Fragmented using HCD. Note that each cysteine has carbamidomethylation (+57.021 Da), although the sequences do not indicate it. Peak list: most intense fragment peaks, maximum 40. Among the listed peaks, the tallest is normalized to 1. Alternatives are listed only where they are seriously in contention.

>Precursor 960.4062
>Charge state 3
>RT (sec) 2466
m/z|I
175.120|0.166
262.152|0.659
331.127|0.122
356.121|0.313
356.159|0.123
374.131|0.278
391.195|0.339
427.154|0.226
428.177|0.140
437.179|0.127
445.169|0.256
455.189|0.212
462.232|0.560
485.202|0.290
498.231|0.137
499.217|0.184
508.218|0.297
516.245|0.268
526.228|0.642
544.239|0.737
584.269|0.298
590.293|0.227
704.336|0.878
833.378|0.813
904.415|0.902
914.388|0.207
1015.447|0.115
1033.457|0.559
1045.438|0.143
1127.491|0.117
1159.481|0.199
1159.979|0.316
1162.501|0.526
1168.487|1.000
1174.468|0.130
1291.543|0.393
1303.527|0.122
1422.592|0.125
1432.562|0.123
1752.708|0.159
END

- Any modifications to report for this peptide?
  No, nothing to report.

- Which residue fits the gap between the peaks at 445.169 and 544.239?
  The gap amounts to 99.070; the matching residue is valine (V) at residue mass 99.068.

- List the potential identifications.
  GGSGDAVPSGNEVSENMEEEAENQAESR (very high)

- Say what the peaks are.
  175.120 = y1; 262.152 = y2; 391.195 = y3; 462.232 = y4; 590.293 = y5; 704.336 = y6; 833.378 = y7; 904.415 = y8; 1033.457 = y9; 1162.501 = y10; 1291.543 = y11; 1422.592 = y12; 1752.708 = y15; 1168.487 = y21^2+; 374.131 = b5; 445.169 = b6; 544.239 = b7; 1127.491 = b13; 1015.447 = y9-H2O; 1159.481 = y21-H2O^2+; 1159.979 = y21-NH3^2+; 356.121 = b5-H2O; 427.154 = b6-H2O; 526.228 = b7-H2O; 516.245 = a7; 331.127 = int. SEN; 356.159 = int. PSGN; 485.202 = int. PSGNE; 584.269 = int. PSGNEV

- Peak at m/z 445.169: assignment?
  Ion: b6. m/z: 445.169. Corresponds to the first 6 residues (GGSGDA), charge 1+.

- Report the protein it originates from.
  Nuclear autoantigenic sperm protein (NASP, P49321), residues 743 to 770.